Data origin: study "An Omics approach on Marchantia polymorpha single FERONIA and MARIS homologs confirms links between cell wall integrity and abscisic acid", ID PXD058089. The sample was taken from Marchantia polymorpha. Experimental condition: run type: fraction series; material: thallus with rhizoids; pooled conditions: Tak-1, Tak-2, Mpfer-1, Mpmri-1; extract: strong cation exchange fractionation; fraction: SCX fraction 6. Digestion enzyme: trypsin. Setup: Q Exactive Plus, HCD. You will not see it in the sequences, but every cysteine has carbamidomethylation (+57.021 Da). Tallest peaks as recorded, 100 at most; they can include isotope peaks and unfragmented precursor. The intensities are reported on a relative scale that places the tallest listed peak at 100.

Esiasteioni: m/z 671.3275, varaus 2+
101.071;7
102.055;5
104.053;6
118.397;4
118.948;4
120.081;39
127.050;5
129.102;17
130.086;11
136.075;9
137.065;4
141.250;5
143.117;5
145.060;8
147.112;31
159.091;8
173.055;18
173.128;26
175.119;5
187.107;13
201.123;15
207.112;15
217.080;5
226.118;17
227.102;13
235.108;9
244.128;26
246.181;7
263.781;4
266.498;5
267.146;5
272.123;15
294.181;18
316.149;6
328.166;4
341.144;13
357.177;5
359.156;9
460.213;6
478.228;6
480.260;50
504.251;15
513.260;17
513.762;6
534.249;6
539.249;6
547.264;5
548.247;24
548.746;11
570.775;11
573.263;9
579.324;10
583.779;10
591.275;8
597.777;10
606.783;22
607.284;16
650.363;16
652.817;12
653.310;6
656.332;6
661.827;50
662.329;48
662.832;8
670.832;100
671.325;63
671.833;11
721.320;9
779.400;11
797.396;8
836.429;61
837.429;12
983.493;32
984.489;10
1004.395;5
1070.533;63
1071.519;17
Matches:
  N(+0.98)GVSFGEAVWFK | 0.98
Modifications: deamidation on N1
Mass error: +0.3 ppm
Explained intensity: 48%
Cleavages seen: 10 of 11
Stretches of unproven order: N1-G2
Assigned peaks: y1 at 147.112 | y2 at 294.181 | y3 at 480.260 | y4 at 579.324 | y5 at 650.363 | y6 at 779.400 | y7 at 836.429 | y8 at 983.493 | y9 at 1070.533 | b2 at 173.055 | b3 at 272.123 | b4 at 359.156 | y1-H2O at 129.102 | y1-NH3 at 130.086 | b4-H2O at 341.144 | a2 at 145.060 | a3 at 244.128 | parent++ at 671.325 | int(VS) at 187.107 | int(SF-CO) at 207.112 | int(SF) at 235.108 | int(GEAV) at 357.177 | imm. E at 102.055 | imm. F at 120.081 | imm. W at 159.091 | y7 iso1 at 837.429 | y8 iso1 at 984.489